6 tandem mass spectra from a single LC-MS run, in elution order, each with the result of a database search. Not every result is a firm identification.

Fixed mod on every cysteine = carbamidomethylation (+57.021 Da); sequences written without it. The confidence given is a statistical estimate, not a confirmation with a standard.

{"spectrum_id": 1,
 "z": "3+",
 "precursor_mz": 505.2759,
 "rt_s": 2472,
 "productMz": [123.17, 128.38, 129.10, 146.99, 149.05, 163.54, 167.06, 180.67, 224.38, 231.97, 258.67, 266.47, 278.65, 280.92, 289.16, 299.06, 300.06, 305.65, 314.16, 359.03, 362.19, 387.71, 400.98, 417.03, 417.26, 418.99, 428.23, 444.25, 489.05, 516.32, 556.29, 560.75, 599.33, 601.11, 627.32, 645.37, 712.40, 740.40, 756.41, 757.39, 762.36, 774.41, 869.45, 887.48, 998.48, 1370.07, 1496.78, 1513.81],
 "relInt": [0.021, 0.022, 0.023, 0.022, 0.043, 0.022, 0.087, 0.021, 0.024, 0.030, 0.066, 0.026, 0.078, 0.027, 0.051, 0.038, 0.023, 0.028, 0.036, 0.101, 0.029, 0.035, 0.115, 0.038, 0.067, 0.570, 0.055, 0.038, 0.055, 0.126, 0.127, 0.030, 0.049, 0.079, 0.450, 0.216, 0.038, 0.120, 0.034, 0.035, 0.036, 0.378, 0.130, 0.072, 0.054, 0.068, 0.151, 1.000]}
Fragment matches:
258.67 → y4^2+
278.65 → b5^2+
289.16 → y2
305.65 → b6-NH3^2+
314.16 → b6^2+
362.19 → b7-NH3^2+
387.71 → y6^2+
417.26 → y3
428.23 → b4
444.25 → y7^2+
516.32 → y4
556.29 → b5
599.33 → a6
627.32 → b6
645.37 → y5
740.40 → b7
774.41 → y6
869.45 → b8
998.48 → b9
1513.81 → precursor
Call: ARAEQALEEVKNR (99%)
Chemical formula: C62H108N22O22; Calculated mass: 1512.8009 Da; Neutral mass: 1512.806 Da

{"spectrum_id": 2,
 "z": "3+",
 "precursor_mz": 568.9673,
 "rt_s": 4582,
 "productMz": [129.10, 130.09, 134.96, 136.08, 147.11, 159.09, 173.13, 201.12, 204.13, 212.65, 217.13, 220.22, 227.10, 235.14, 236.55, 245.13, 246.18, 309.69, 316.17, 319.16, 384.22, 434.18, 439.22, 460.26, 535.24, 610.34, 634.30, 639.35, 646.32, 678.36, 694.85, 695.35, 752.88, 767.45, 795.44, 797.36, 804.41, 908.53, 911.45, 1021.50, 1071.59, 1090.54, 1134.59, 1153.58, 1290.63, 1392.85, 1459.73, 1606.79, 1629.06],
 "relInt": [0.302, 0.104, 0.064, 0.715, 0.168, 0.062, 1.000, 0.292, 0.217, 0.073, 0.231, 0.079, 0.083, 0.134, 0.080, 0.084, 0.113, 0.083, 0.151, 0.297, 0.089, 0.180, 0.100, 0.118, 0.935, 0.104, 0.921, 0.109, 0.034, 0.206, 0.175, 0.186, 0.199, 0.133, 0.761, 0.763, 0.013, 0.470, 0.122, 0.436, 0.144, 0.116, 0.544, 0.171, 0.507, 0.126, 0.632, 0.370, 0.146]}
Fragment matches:
129.10 → y1-H2O
130.09 → y1-NH3
136.08 → immonium Y
147.11 → y1
173.13 → a2
201.12 → b2
204.13 → y2
319.16 → y3
434.18 → y4
535.24 → y5
634.30 → y6
639.35 → b6
678.36 → b7-H2O
752.88 → y14^2+
767.45 → a8
795.44 → b8
797.36 → y7
908.53 → b9
1071.59 → b10
1153.58 → y11
1290.63 → y12
Call: TVLTHSGVLYVTDDGK (99%)
Chemical formula: C75H121N19O26; Calculated mass: 1703.8730 Da; Neutral mass: 1703.880 Da

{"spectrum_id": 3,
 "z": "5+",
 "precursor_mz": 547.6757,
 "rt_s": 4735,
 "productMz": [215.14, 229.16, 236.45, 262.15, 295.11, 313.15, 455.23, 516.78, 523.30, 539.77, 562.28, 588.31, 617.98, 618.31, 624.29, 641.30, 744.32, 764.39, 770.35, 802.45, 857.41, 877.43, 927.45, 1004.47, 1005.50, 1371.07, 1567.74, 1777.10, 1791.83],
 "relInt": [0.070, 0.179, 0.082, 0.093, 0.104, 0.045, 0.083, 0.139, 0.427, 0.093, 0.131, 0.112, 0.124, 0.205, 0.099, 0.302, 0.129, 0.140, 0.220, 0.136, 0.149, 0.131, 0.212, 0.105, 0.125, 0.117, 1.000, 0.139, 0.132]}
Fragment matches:
313.15 → internal-PQS
455.23 → b4
617.98 → y16^3+
618.31 → y16^3+ M+1
641.30 → b5
764.39 → y6
770.35 → b6
927.45 → y7
1005.50 → b18-H2O^2+
1567.74 → y13
Call: KPDNWEIVGKPQSQEAYGCMLRK (90%)
Chemical formula: C119H188N34O36S2; Calculated mass: 2733.3367 Da; Neutral mass: 2733.342 Da

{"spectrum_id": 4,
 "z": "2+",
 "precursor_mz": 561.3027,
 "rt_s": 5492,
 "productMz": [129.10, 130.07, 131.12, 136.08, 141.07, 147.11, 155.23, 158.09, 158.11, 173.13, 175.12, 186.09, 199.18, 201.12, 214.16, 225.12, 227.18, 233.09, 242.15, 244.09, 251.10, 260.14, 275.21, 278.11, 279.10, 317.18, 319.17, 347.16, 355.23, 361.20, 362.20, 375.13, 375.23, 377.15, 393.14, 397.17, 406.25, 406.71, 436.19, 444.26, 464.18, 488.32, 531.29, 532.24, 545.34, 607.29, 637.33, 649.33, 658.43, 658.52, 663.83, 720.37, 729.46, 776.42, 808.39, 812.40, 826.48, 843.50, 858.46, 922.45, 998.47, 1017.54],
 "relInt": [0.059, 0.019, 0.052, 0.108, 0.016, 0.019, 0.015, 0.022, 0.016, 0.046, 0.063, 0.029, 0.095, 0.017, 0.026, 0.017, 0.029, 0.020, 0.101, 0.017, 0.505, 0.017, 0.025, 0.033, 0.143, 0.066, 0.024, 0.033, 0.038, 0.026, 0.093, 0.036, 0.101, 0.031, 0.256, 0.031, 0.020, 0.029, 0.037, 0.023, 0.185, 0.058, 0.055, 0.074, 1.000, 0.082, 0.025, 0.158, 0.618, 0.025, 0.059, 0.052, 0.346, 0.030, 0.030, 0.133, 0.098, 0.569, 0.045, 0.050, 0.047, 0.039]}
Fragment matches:
136.08 → immonium Y
158.09 → y1-NH3
173.13 → internal-TV-CO
175.12 → y1
186.09 → internal-NA
201.12 → internal-TV
251.10 → a2
278.11 → internal-YN
279.10 → b2
375.13 → b3-H2O
375.23 → y3
393.14 → b3
436.19 → a4
464.18 → b4
488.32 → y4
545.34 → y5
658.43 → y6
729.46 → y7
826.48 → y8-NH3
843.50 → y8
Call: DYNALGITVR (99%)
Chemical formula: C49H80N14O16; Calculated mass: 1120.5877 Da; Neutral mass: 1120.591 Da
Probable second peptide in the scan: IQLIGGTWYGGEMKK/3 at m/z 560.96, with y1 147.11, b2 242.15, y2 275.21, b3 355.23, y3 406.25, y6 649.33, y7 812.40, y8 998.47

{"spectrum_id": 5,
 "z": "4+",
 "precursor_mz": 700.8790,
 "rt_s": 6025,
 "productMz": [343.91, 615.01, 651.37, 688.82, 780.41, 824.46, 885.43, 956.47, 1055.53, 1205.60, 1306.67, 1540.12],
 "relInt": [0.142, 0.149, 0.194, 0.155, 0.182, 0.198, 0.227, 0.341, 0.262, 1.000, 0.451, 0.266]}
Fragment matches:
651.37 → y5
780.41 → y6
956.47 → b9
1055.53 → b10
1205.60 → y11
Call: GLIGKEQDDVVVIKTPGGDVEYEVLK (60%)
Neutral mass: 2799.487 Da

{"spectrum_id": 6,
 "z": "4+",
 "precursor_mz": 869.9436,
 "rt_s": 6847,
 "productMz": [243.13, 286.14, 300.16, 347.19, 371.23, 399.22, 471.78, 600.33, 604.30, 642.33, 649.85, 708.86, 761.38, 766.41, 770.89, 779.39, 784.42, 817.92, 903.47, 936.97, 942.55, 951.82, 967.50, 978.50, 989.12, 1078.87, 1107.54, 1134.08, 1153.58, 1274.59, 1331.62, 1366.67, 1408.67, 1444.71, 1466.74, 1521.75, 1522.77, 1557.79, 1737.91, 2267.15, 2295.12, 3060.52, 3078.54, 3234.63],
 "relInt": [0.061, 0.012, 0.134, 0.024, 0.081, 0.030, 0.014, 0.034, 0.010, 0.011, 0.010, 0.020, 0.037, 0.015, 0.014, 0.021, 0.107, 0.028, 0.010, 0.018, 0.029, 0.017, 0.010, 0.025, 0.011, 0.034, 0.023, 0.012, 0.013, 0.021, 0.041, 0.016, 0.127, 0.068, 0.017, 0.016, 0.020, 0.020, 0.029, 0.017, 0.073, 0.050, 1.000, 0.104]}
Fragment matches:
243.13 → b2
286.14 → internal-EGV
300.16 → b3
347.19 → y3
371.23 → a4
399.22 → b4
600.33 → y6
761.38 → y15^2+
766.41 → y8-H2O
784.42 → y8
817.92 → y16^2+
903.47 → y9-H2O
967.50 → y19^2+
978.50 → y10
1078.87 → y31^3+
1107.54 → y11
1408.67 → y14
1521.75 → y15
3060.52 → y29-H2O
3078.54 → y29
3234.63 → y31
Call: IEGVPESNVSRDLFEGLLISDVEGHPSPGVAEK (90%)
Chemical formula: C152H242N40O53; Calculated mass: 3475.7471 Da; Neutral mass: 3475.745 Da

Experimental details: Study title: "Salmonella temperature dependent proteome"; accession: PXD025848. Sample species: Salmonella enterica subsp. enterica serovar Typhimurium str. 14028S. Experimental condition: strain: 14028s (NCTC 12023); genotype: wild type; material: whole cell lysate; treatment: growth temperature 20 °C; medium: LB medium. The proteins had been digested by trypsin. Spectrometer: Q Exactive.